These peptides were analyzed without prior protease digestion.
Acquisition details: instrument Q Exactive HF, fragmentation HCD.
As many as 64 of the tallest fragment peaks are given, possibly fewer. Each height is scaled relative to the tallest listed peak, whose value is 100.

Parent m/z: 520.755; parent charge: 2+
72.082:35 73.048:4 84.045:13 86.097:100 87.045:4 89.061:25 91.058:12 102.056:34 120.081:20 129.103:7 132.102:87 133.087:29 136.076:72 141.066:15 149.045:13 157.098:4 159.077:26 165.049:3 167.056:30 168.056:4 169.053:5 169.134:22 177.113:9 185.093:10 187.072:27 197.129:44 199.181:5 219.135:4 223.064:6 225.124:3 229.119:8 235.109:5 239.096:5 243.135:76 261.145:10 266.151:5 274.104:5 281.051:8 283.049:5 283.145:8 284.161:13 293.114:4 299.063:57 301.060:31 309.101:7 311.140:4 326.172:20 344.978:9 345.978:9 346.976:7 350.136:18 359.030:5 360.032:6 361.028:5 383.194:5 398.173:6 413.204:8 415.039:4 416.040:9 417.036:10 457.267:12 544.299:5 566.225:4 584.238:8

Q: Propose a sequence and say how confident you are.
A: GEYFSPVEL, 99%

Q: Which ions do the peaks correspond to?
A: 132.102 y1, 261.145 y2, 457.267 y4, 544.299 y5, 187.072 b2, 350.136 b3, 584.238 b5, 243.135 y2-H2O, 566.225 b5-H2O, 159.077 a2, 157.098 internal-SP-CO, 169.134 internal-PV-CO, 185.093 internal-SP, 197.129 internal-PV, 229.119 internal-VE, 235.109 internal-FS, 266.151 internal-SPV-H2O, 283.145 internal-YF-CO, 284.161 internal-SPV, 293.114 internal-EY, 311.140 internal-YF, 326.172 internal-PVE, 398.173 internal-YFS, 413.204 internal-SPVE, 72.082 imm V, 84.045 imm E-H2O, 86.097 imm L/I, 102.056 imm E, 120.081 imm F, 136.076 imm Y

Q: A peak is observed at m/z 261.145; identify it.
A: Ion: y2. m/z: 261.145. Corresponds to the last 2 residues (EL), charge 1+.

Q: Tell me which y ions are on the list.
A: y1, y2, y4 and y5.

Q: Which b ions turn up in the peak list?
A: b2, b3 and b5.